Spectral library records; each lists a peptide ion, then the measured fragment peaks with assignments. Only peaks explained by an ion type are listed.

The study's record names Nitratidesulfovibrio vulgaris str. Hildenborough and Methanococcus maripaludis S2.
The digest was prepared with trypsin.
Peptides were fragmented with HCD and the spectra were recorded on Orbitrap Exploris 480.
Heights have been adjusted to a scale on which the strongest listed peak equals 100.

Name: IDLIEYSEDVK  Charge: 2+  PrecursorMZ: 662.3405
(129.102 13) [y1-H2O], (130.087 4) [y1-NH3], (136.076 7) [imm Y], (147.113 12) [y1], (199.181 16) [int LI-CO]
(201.124 18) [a2], (215.140 4) [int IE-CO], (227.176 7) [int LI], (229.119 52) [b2], (243.134 6) [int IE]
(246.182 15) [y2], (314.209 4) [a3], (332.111 9) [int SED], (342.203 47) [b3], (361.209 9) [y3]
(471.247 7) [int DLIE], (490.253 6) [y4], (495.175 8) [int YSED], (577.285 20) [y5], (740.348 41) [y6]
(851.378 16) [y7-H2O], (869.391 100) [y7], (982.475 47) [y8], (1095.561 26) [y9], (1210.588 27) [y10]
Confidence: confident, 99%

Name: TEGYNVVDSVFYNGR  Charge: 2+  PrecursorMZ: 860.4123
(120.081 6) [imm F], (136.076 16) [imm Y], (175.120 5) [y1], (203.103 13) [a2], (231.099 18) [b2]
(232.142 5) [y2], (278.115 4) [int YN], (288.120 20) [b3], (335.137 9) [int GYN], (346.185 8) [y3]
(434.205 7) [int GYNV], (509.250 12) [y4], (547.215 6) [b5-H2O], (548.200 10) [b5-NH3], (565.227 7) [b5]
(636.301 5) [a6], (646.286 8) [b6-H2O], (647.269 8) [b6-NH3], (656.318 26) [y5], (664.296 13) [b6]
(755.389 9) [y6], (842.420 36) [y7], (957.448 65) [y8], (1056.517 100) [y9], (1155.584 26) [y10]
(1269.629 34) [y11], (1489.713 11) [y13]
Confidence: confident, 99%